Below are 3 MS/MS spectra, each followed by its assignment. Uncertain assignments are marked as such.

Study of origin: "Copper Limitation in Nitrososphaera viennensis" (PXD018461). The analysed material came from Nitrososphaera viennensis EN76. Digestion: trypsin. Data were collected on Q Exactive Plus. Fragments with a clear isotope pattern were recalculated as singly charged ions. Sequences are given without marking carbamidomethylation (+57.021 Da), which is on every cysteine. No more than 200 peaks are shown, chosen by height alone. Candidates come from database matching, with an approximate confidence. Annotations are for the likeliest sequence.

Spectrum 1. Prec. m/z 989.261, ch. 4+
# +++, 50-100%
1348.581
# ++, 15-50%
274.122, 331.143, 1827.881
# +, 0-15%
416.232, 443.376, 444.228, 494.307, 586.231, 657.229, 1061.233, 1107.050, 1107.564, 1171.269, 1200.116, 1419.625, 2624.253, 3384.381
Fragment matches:
- b3, 274.122
- b4, 331.143
- a5, 416.232
- b5, 444.228
- y20^2, 1107.050
- y11, 1348.581
- y12, 1419.625
- y16, 1827.881
Peptide matches:
1. MAAGIDDTPVTSVLSVALGSKIPVIVAPAMHEAMYENR (about even)

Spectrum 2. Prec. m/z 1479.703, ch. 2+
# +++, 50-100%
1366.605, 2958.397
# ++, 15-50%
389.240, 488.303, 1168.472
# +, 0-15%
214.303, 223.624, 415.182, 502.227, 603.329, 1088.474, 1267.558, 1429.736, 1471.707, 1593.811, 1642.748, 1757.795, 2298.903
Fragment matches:
- y3, 389.240
- b4, 415.182
- y4, 488.303
- y5, 603.329
- b11, 1168.472
- b12, 1267.558
- b13, 1366.605
- y12, 1429.736
- b15, 1642.748
- b16, 1757.795
- prec, 2958.397
Peptide matches:
1. (ac)-AATELDDGSHEVVYLDWNNALDVLEK (highly likely)
Elemental formula: C130H196N32O47

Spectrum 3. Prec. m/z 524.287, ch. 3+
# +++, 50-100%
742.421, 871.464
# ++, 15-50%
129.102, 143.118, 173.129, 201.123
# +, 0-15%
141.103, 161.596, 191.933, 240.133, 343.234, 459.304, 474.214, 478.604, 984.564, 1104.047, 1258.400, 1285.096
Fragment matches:
- a2, 173.129
- b2, 201.123
- b3-18, 240.133
- y4, 459.304
- y7, 742.421
- y8, 871.464
Peptide matches:
1. ISGIDTIEPADVKGR (highly likely)
Elemental formula: C67H115N19O24